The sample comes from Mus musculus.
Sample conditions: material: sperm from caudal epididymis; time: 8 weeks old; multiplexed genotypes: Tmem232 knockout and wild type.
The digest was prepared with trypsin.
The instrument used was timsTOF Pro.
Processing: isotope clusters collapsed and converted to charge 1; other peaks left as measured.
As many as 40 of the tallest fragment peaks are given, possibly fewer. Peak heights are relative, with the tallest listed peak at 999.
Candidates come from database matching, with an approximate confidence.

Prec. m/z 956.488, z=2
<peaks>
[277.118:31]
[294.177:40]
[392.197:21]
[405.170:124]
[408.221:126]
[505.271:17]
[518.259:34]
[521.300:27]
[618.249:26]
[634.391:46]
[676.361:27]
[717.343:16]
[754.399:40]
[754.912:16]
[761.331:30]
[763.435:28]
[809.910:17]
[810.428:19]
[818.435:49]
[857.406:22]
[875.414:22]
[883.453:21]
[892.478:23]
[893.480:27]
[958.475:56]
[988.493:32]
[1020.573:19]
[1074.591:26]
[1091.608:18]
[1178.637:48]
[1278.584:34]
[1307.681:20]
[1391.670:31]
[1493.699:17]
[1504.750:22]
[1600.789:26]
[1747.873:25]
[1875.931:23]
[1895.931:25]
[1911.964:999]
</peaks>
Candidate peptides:
  FEQLSESAKEELINFK | 0.99
Formula: C86H134N20O29
Theoretical neutral mass: 1910.9626 Da
Explained intensity: 82%
Backbone bonds with an ion: 13 of 15
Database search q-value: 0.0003
Source protein: Sorting nexin-5 (Snx5, Q9D8U8)
Protein positions: 350-365
Precursor neutral mass: 1910.961 Da
Order taken from the database: F1-E2, F15-K16
Fragment annotation:
* 277.118 = b2
* 294.177 = y2
* 405.170 = b3
* 408.221 = y3
* 518.259 = b4
* 521.300 = y4
* 634.391 = y5
* 754.399 = y13++
* 763.435 = y6
* 809.910 = b14++
* 818.435 = y14++
* 892.478 = y7
* 1020.573 = y8
* 1074.591 = y9-NH3
* 1091.608 = y9
* 1178.637 = y10
* 1278.584 = b11
* 1307.681 = y11
* 1391.670 = b12
* 1504.750 = b13
* 1600.789 = b14-H2O
* 1747.873 = b15-H2O
* 1911.964 = p